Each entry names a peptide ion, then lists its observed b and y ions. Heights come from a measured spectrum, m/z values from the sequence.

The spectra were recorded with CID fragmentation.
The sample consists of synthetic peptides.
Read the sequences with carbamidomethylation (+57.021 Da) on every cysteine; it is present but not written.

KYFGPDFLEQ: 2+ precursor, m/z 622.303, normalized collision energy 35
[276.119, 150] [y2]
[292.166, 100] [b2]
[389.203, 120] [y3]
[428.205, 10] [b7²⁺]
[439.234, 260] [b3]
[484.747, 20] [b8²⁺]
[496.255, 170] [b4]
[536.271, 120] [y4]
[549.269, 60] [b9²⁺]
[593.308, 40] [b5]
[651.298, 20] [y5]
[708.335, 150] [b6]
[748.351, 150] [y6]
[805.373, 400] [y7]
[855.404, 300] [b7]
[952.441, 210] [y8]
[968.488, 649] [b8]
[1097.530, 999] [b9]

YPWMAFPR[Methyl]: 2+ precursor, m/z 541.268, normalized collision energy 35
[189.135, 100] [y1]
[261.123, 150] [b2]
[286.187, 150] [y2]
[318.170, 120] [y5²⁺]
[411.210, 360] [y6²⁺]
[433.256, 370] [y3]
[447.203, 280] [b3]
[459.736, 999] [y7²⁺]
[504.293, 629] [y4]
[578.243, 160] [b4]
[635.333, 579] [y5]
[649.280, 180] [b5]
[796.349, 110] [b6]
[821.413, 859] [y6]
[893.401, 40] [b7]
[918.465, 90] [y7]

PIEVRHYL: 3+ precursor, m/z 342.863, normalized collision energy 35
[132.102, 120] [y1]
[211.144, 310] [b2]
[295.165, 360] [y2]
[298.182, 30] [b5²⁺]
[366.711, 799] [b6²⁺]
[408.722, 360] [y6²⁺]
[432.224, 20] [y3]
[439.255, 30] [b4]
[448.243, 779] [b7²⁺]
[465.264, 999] [y7²⁺]
[588.325, 20] [y4]
[595.356, 40] [b5]
[687.394, 20] [y5]
[732.415, 70] [b6]

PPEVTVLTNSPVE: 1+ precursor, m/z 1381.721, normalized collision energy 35
[423.224, 270] [b4]
[524.271, 90] [b5]
[545.257, 30] [y5]
[623.340, 480] [b6]
[736.424, 599] [b7]
[759.388, 100] [y7]
[837.472, 250] [b8]
[858.457, 30] [y8]
[951.515, 420] [b9]
[959.504, 60] [y9]
[1038.547, 999] [b10]
[1058.573, 30] [y10]
[1135.599, 90] [b11]
[1234.668, 889] [b12]
[1284.668, 60] [y12]

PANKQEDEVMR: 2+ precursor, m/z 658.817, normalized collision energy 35
[283.140, 219] [b3]
[306.159, 47] [y2]
[325.152, 31] [y5²⁺]
[405.228, 156] [y3]
[411.235, 187] [b4]
[453.703, 31] [y7²⁺]
[517.750, 125] [y8²⁺]
[534.270, 812] [y4]
[539.294, 172] [b5]
[571.761, 78] [b10²⁺]
[574.772, 624] [y9²⁺]
[610.290, 656] [y10²⁺]
[649.297, 468] [y5]
[668.336, 62] [b6]
[778.340, 468] [y6]
[783.363, 500] [b7]
[906.399, 999] [y7]
[912.406, 94] [b8]
[1034.494, 187] [y8]
[1142.515, 109] [b10]
[1148.536, 62] [y9]
[1219.574, 31] [y10]

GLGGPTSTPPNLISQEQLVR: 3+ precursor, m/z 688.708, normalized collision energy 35
[274.187, 182] [y2]
[387.271, 136] [y3]
[430.235, 182] [y7²⁺]
[483.256, 182] [b6]
[486.777, 182] [y8²⁺]
[515.330, 182] [y4]
[644.373, 363] [y5]
[648.867, 91] [y11²⁺]
[671.336, 500] [b8]
[697.394, 91] [y12²⁺]
[772.431, 182] [y6]
[791.433, 45] [y14²⁺]
[859.463, 999] [y7]
[918.994, 91] [y17²⁺]
[972.547, 91] [y8]

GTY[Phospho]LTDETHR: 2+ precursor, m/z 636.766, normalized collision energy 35
[312.178, 130] [y2]
[329.151, 60] [y5²⁺]
[379.675, 10] [y6²⁺]
[402.106, 380] [b3]
[413.226, 360] [y3]
[515.190, 270] [b4]
[542.268, 609] [y4]
[557.732, 410] [y8²⁺]
[608.256, 90] [y9²⁺]
[616.238, 150] [b5]
[657.295, 559] [y5]
[731.265, 190] [b6]
[758.343, 999] [y6]
[860.307, 60] [b7]
[871.427, 470] [y7]
[961.355, 30] [b8]
[1098.414, 130] [b9]
[1114.456, 110] [y8]

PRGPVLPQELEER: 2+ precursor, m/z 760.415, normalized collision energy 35
[254.161, 315] [b2]
[304.162, 631] [y2]
[310.698, 53] [b6²⁺]
[311.183, 53] [b3]
[402.198, 131] [y6²⁺]
[423.253, 53] [b8²⁺]
[433.204, 53] [y3]
[450.725, 79] [y7²⁺]
[507.304, 79] [b5]
[544.317, 79] [b10²⁺]
[546.288, 579] [y4]
[556.801, 79] [y9²⁺]
[605.327, 105] [y10²⁺]
[608.838, 105] [b11²⁺]
[620.388, 473] [b6]
[673.359, 158] [b12²⁺]
[675.331, 131] [y5]
[711.889, 237] [y12²⁺]
[717.441, 421] [b7]
[803.389, 53] [y6]
[845.499, 105] [b8]
[900.442, 920] [y7]
[974.542, 605] [b9]
[1013.526, 184] [y8]
[1087.626, 105] [b10]
[1112.595, 26] [y9]
[1209.647, 263] [y10]
[1216.668, 999] [b11]
[1266.669, 999] [y11]
[1345.711, 526] [b12]

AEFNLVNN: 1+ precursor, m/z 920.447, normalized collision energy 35
[346.172, 20] [y3]
[348.155, 30] [b3]
[459.256, 40] [y4]
[462.198, 50] [b4]
[573.299, 50] [y5]
[575.282, 450] [b5]
[674.351, 999] [b6]
[720.367, 170] [y6]
[788.394, 320] [b7]

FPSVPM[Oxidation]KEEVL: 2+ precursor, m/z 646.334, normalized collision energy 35
[231.170, 49] [y2]
[245.128, 73] [b2]
[332.160, 37] [b3]
[360.213, 12] [y3]
[382.697, 12] [y6²⁺]
[402.210, 49] [b7²⁺]
[431.229, 366] [b4]
[466.731, 12] [b8²⁺]
[480.757, 12] [y8²⁺]
[489.255, 12] [y4]
[524.273, 573] [y9²⁺]
[528.282, 37] [b5]
[531.252, 171] [b9²⁺]
[572.800, 183] [y10²⁺]
[580.786, 999] [b10²⁺]
[617.350, 183] [y5]
[675.317, 37] [b6]
[764.386, 24] [y6]
[803.412, 24] [b7]
[861.439, 609] [y7]
[932.455, 12] [b8]
[960.507, 37] [y8]
[1047.539, 158] [y9]
[1061.497, 122] [b9]
[1160.566, 49] [b10]